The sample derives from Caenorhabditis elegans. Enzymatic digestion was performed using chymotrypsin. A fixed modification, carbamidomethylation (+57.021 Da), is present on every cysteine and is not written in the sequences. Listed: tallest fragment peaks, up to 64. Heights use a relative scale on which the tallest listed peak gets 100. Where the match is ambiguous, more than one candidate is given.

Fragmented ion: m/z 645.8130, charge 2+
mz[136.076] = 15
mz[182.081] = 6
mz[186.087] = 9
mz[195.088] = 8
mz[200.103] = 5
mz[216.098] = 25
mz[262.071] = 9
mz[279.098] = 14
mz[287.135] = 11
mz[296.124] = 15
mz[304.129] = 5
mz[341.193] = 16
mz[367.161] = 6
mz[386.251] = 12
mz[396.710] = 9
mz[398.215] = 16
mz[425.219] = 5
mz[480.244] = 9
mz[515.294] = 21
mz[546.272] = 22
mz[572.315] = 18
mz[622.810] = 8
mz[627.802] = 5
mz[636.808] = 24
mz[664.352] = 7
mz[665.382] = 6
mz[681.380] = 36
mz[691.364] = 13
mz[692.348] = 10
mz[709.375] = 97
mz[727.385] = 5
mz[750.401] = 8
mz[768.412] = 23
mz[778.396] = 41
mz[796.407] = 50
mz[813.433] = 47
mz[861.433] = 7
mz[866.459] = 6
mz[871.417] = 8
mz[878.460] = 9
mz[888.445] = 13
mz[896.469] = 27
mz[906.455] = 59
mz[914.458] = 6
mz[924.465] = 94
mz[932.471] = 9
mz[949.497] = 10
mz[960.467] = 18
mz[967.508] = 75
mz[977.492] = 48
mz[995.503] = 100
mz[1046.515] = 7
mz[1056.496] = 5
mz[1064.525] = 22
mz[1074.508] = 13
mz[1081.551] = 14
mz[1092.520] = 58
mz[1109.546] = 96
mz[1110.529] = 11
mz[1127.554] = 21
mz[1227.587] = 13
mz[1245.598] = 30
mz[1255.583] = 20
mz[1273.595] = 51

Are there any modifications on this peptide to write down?
No, none.

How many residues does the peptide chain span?
11 residues.

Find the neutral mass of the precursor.
By the relation M = (m/z − 1.00728) × 2, M is 1289.611 Da.

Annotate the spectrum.
182.081 -> y1+, 296.124 -> y2+, 367.161 -> y3+, 386.251 -> b3+, 515.294 -> b4+, 572.315 -> b5+, 709.375 -> b6+, 796.407 -> b7+, 924.465 -> b8+, 995.503 -> b9+, 1109.546 -> b10+, 279.098 -> y2-NH3+, 691.364 -> b6-H2O+, 692.348 -> b6-NH3+, 778.396 -> b7-H2O+, 906.455 -> b8-H2O+, 977.492 -> b9-H2O+, 1092.520 -> b10-NH3+, 546.272 -> b10-H2O++, 681.380 -> a6+, 768.412 -> a7+, 896.469 -> a8+, 967.508 -> a9+, 1081.551 -> a10+, 636.808 -> p-H2O++, 186.087 -> internal AN, 195.088 -> internal GH, 200.103 -> internal QA, 216.098 -> internal SQ, 287.135 -> internal SQA, 136.076 -> Y immonium

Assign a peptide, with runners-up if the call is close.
{"RTKEGHSQANY": "very high, 99%"}